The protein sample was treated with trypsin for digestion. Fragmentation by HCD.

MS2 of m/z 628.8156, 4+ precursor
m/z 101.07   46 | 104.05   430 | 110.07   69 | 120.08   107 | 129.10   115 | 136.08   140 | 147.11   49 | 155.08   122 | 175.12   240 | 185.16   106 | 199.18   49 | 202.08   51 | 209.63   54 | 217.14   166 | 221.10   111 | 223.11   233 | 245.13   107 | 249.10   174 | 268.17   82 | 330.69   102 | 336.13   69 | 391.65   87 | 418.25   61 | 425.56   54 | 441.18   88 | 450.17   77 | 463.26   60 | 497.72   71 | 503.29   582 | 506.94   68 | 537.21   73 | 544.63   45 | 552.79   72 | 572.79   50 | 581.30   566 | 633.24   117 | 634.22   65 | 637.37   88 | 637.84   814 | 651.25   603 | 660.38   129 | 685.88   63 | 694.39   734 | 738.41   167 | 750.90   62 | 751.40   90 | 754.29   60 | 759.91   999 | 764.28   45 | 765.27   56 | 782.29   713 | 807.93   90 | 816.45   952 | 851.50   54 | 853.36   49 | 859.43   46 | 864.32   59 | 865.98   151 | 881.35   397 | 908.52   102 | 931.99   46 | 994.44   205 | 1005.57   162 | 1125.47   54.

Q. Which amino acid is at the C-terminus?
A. Arginine [R].

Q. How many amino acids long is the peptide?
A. The peptide is 22 residues long.

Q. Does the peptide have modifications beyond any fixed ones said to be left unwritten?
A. Yes (cyclisation to pyroglutamate on the N-terminus).

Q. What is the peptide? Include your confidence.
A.
1) (pyro)-QHSNSNMVIMLIGNKSDLESRR [very high]

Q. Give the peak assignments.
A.
| m/z | ion |
|---|---|
| 759.91 | y13++ |
| 816.45 | y14++ |
| 637.84 | y11++ |
| 694.39 | y12++ |
| 782.29 | b7 |
| 651.25 | b6 |
| 581.30 | y10++ |
| 104.05 | imm M |
| 881.35 | b8 |
| 175.12 | y1 |
| 994.44 | b9 |
| 249.10 | b2 |
| 217.14 | internal-IM-CO |
| 865.98 | y15++ |
| 660.38 | y5 |
| 633.24 | b6-H2O |
| 221.10 | a2 |
| 245.13 | internal-IM |
| 330.69 | y5++ |
| 751.40 | y13-NH3++ |
| 807.93 | y14-NH3++ |
| 441.18 | b8++ |
| 391.65 | b7++ |
| 450.17 | b4 |
| 537.21 | b5 |
| 552.79 | y9++ |
| 497.72 | b9++ |
| 110.07 | imm H |
| 336.13 | b3 |
| 506.94 | y13+++ |
| 634.22 | b6-NH3 |
| 685.88 | y12-NH3++ |
| 750.90 | y13-H2O++ |
| 418.25 | y3 |
| 463.26 | y12+++ |
| 754.29 | a7 |
| 864.32 | b8-NH3 |
| 765.27 | b7-NH3 |
| 209.63 | y3++ |
| 1125.47 | b10 |
| 425.56 | y11+++ |
| 202.08 | internal-SN |
| 572.79 | y10-NH3++ |
| 853.36 | a8 |
| 101.07 | imm Q |
| 544.63 | y14+++ |
| 764.28 | b7-H2O |

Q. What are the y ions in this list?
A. y1, y3, y5, y9, y10, y11, y12, y13, y14 and y15.

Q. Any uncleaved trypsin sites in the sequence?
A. The number of missed sites is 2: after K15 and R21.